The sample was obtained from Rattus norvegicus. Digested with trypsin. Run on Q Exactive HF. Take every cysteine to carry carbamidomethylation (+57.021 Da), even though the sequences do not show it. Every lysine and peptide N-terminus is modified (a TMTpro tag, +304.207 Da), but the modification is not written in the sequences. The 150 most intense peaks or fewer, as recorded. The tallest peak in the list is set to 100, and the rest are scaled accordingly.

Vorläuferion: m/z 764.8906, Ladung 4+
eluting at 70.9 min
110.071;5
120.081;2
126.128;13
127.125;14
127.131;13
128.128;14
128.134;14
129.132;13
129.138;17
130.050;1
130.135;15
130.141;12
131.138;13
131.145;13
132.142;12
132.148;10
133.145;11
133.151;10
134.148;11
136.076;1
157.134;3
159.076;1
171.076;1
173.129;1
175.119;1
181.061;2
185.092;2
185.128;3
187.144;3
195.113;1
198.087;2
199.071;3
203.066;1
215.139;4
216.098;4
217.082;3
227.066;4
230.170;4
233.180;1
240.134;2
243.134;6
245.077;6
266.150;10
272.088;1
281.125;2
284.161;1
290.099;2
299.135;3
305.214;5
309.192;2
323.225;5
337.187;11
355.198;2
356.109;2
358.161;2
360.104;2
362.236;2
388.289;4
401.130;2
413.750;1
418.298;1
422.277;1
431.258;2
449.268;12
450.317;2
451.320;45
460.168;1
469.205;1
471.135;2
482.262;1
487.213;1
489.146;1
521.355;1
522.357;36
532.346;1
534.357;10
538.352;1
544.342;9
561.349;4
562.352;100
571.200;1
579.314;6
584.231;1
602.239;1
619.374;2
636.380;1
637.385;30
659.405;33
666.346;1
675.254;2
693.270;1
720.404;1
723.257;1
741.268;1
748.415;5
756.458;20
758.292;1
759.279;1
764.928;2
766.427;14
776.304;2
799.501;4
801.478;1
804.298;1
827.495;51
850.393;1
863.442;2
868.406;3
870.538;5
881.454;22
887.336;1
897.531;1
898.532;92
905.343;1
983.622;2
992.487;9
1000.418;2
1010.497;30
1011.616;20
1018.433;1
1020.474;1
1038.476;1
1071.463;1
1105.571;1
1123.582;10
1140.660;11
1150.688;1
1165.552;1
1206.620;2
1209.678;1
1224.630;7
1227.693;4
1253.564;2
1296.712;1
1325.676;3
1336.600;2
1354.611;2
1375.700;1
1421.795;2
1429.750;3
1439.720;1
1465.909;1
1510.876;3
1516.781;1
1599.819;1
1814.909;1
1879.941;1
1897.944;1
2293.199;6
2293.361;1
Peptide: GSLPPAALESSDSTNTTIEDEDAK, probability 0.99
Molecular formula: C116[13C]14H212N28[15N]4O51
Calculated monoisotopic mass: 3055.5330 Da
Precursor error: +0.1 ppm
Intensity explained: 87%
Backbone bonds with an ion: 21 of 23
Protein: calcium/calmodulin-dependent protein kinase (Camk2b, A0A8I5ZX82)
Protein positions: 528-551
Taxon: Rattus norvegicus
Measured neutral mass: 3055.533 Da
Residues the ladder does not order: S11-D12, D20-E21
Peak labels: 126.128 (tag reporter); 127.125 (tag reporter); 127.131 (tag reporter); 128.128 (tag reporter); 128.134 (tag reporter); 129.132 (tag reporter); 129.138 (tag reporter); 130.135 (tag reporter); 130.141 (tag reporter); 131.138 (tag reporter); 131.145 (tag reporter); 132.142 (tag reporter); 132.148 (tag reporter); 133.145 (tag reporter); 133.151 (tag reporter); 134.148 (tag reporter); 157.134 (int. AL-CO); 185.128 (int. AL); 187.144 (int. TI-CO); 195.113 (int. PP); 198.087 (int. TN-H2O); 199.071 (int. ES-H2O); 203.066 (int. SD); 215.139 (int. TI); 216.098 (int. TN); 217.082 (int. ES); 227.066 (int. ED-H2O); 240.134 (int. PAA); 243.134 (int. LE); 245.077 (int. ED); 266.150 (int. PPA); 272.088 (int. SSD-H2O); 290.099 (int. SSD); 305.214 (intact tag); 337.187 (int. PPAA); 358.161 (int. IED); 360.104 (int. DED); 362.236 (b1); 431.258 (b2-H2O); 449.268 (b2); 451.320 (y1); 482.262 (int. PAALE); 489.146 (int. EDED); 522.357 (y2); 534.357 (a3); 544.342 (b3-H2O); 562.352 (b3); 579.314 (int. PPAALE); 619.374 (y3-H2O); 637.385 (y3); 659.405 (b4); 748.415 (y4-H2O); 756.458 (b5); 799.501 (a6); 827.495 (b6); 863.442 (y5-H2O); 870.538 (a7); 881.454 (y5); 898.532 (b7); 983.622 (a8); 992.487 (y6-H2O); 1010.497 (y6); 1011.616 (b8); 1105.571 (y7-H2O); 1123.582 (y7); 1140.660 (b9); 1206.620 (y8-H2O); 1209.678 (b10-H2O); 1224.630 (y8); 1227.693 (b10); 1296.712 (b11-H2O); 1325.676 (y9); 1429.750 (b12); 1439.720 (y10); 1516.781 (b13); 1599.819 (b14-H2O); 1814.909 (b16-H2O)